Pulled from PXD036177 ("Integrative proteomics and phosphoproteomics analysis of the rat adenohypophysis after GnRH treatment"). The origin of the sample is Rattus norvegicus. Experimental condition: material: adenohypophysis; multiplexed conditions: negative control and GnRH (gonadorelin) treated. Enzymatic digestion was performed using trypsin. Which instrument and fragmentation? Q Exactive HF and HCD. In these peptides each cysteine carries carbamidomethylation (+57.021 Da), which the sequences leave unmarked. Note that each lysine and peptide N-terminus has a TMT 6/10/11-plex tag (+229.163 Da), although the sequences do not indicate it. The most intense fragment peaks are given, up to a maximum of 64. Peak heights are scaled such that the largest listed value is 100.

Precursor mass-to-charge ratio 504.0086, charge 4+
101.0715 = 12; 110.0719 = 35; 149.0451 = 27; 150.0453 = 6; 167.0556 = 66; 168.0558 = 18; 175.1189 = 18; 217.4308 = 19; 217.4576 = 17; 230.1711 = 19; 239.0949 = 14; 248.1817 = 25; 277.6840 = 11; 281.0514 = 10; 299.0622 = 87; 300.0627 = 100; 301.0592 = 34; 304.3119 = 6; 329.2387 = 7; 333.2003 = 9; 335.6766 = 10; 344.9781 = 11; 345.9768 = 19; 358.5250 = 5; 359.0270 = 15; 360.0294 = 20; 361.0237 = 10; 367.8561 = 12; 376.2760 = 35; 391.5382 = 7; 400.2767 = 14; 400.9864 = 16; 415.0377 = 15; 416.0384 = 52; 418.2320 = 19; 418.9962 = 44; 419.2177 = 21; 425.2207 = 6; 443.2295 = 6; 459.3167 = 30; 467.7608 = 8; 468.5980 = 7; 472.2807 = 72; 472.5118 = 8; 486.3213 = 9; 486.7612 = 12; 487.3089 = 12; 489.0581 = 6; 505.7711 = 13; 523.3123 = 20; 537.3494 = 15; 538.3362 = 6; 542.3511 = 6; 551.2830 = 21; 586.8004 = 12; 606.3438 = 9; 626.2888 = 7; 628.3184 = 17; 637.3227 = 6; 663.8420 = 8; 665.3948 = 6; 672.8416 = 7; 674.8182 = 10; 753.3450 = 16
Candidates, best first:
- VAHQPPYTHPHCSPR, good, 90%
PTMs: only the fixed ones
Theoretical neutral mass: 2012.0002 Da
Bond coverage: 6 of 14
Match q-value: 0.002
Fragment matches: Imm-Q (101.07) | Imm-H (110.07) | y(1) (175.12) | cleaved tag (230.17) | b(1) (329.24) | b(4) 2+ (333.20) | b(2) (400.28) | y(10) 2+ (626.29) | b(4) (665.39) | y(11) 2+ (674.82) | y(6) (753.35)